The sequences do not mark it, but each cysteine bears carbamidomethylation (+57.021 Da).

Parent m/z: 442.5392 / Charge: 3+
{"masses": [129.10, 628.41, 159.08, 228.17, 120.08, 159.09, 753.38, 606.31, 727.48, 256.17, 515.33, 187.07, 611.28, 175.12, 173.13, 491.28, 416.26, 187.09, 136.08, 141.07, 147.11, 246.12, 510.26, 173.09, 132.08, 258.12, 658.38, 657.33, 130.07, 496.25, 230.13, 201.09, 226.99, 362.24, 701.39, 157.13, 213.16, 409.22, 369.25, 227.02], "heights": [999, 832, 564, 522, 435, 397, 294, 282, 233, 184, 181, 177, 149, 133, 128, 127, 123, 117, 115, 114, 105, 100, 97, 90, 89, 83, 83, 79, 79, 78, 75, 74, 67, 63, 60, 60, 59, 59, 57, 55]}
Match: DAEAWFN[Deamidated]EKSK
Match probability: 99%
PTMs: deamidation on N7
Backbone bonds with an ion: 6 of 10
Source protein: Keratin, type I cytoskeletal 10 (KRT10, P13645)
Location: 335-345
Order taken from the database: D1-A2, E3-W5, K9-S10
Labelled peaks:
- 147.11: y1
- 362.24: y3
- 491.28: y4
- 606.31: y5
- 753.38: y6
- 187.07: b2
- 129.10: y1-18
- 159.08: a2
- 120.08: imm(F)
- 159.09: imm(W)

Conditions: The sample was sourced from Homo sapiens. Proteins were proteolysed with trypsin. Recorded with HCD fragmentation (instrument: Orbitrap Exploris 480).